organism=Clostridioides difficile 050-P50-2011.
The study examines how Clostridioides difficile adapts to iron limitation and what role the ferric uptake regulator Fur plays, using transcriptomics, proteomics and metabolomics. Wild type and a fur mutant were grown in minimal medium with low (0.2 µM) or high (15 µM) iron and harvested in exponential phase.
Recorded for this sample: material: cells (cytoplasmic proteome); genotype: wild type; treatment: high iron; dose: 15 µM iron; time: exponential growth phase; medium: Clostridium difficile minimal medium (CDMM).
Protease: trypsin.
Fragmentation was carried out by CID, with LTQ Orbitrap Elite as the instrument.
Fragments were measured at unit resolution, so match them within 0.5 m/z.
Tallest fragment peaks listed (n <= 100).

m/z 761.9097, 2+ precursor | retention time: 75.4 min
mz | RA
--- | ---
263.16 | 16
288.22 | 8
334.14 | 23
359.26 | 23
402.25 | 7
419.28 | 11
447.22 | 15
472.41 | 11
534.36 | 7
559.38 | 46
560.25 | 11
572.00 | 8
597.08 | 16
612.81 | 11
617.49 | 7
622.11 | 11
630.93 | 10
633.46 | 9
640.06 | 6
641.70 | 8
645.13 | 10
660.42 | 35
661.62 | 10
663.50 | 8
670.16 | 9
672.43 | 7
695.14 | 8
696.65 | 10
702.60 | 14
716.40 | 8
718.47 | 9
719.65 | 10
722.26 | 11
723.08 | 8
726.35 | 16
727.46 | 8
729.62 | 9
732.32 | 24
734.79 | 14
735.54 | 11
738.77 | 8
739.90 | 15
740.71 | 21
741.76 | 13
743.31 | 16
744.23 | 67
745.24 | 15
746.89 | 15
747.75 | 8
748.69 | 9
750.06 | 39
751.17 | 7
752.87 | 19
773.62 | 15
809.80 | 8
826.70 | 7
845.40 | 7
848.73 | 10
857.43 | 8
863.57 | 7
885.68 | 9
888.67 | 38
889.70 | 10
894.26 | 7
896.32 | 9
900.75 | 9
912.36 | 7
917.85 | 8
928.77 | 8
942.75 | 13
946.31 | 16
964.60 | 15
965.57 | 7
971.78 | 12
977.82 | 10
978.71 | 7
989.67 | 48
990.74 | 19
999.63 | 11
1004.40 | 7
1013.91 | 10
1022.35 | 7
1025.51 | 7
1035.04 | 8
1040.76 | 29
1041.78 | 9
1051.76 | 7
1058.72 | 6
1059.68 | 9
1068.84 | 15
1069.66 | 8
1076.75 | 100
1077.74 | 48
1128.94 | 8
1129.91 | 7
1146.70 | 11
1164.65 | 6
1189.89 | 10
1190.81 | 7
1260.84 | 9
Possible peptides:
- FDALSTDLTSIALR (0.99)
Modified residues: none
Molecular formula: C67H111N17O23
Intensity explained: 42%
Bond coverage: 11 of 13
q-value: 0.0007
Order not fixed by the main ion series: F1-D2, L13-R14
Annotated peaks:
  288.22 y2
  359.26 y3
  472.41 y4
  559.38 y5
  660.42 y6
  773.62 y7
  888.67 y8
  989.67 y9
  1076.75 y10
  1260.84 y12
  630.93 y12²⁺
  263.16 b2
  334.14 b3
  447.22 b4
  534.36 b5
  863.57 b8
  964.60 b9
  1164.65 b11
  1058.72 y10-H2O
  732.32 b7-H2O
  845.40 b8-H2O
  419.28 a4
  752.87 parent-H2O²⁺
  560.25 y5 M+1
  889.70 y8 M+1
  965.57 b9 M+1
  990.74 y9 M+1
  1077.74 y10 M+1